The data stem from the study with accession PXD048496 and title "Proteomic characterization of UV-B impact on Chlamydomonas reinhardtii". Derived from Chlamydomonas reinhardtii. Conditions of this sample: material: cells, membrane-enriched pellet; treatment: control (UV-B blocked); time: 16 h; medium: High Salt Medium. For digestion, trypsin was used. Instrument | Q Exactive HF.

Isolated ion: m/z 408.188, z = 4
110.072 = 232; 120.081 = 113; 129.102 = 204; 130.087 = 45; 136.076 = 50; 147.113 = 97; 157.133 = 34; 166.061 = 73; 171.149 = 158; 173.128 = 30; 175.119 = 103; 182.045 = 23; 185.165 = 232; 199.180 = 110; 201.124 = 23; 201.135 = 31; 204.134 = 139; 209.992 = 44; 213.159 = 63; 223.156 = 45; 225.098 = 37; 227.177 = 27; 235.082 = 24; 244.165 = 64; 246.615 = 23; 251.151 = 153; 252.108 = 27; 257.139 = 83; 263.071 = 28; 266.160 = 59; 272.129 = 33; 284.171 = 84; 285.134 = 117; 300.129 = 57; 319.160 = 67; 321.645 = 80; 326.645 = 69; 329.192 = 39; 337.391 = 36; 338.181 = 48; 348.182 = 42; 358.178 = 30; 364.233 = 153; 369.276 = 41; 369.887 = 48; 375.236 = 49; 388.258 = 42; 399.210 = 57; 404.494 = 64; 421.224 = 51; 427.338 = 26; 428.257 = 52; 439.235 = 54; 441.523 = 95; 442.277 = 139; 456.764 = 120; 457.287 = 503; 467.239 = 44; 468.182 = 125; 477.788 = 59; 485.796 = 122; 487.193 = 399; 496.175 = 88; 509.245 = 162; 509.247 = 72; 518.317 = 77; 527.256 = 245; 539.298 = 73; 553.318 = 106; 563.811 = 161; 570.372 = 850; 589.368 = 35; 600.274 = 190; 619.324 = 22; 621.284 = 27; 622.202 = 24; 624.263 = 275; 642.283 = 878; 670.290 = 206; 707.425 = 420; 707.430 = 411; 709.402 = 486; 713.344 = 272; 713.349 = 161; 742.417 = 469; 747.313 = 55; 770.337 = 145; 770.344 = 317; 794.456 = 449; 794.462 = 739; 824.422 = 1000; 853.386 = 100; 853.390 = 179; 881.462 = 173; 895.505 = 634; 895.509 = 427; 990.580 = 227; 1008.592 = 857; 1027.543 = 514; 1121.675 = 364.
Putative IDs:
1. LIHFSDM[Oxidation]GADENHK: high, 99%
Modified residues: oxidation on M7 | Elemental formula: C69H104N20O24S | Monoisotopic mass: 1628.7253 Da | Measured neutral mass: 1628.723 Da
Fragment matches: 110.07 is immonium H, 120.08 is immonium F, 129.10 is y1-H2O, 130.09 is y1-NH3, 147.11 is y1, 199.18 is a2, 227.18 is b2, 266.16 is y2-H2O, 284.17 is y2, 321.65 is y5++, 348.18 is b6-H2O++, 364.23 is b3, 509.25 is y4-H2O, 527.26 is y4, 642.28 is y5, 770.34 is y7
Probable co-eluting peptide: VLLTSHLGRPK (3+, m/z 407.59): 213.16 is b2, 244.17 is y2, 457.29 is y4, 570.37 is y5, 707.43 is y6, 794.46 is y7, 895.51 is y8, 1008.59 is y9, 1121.68 is y10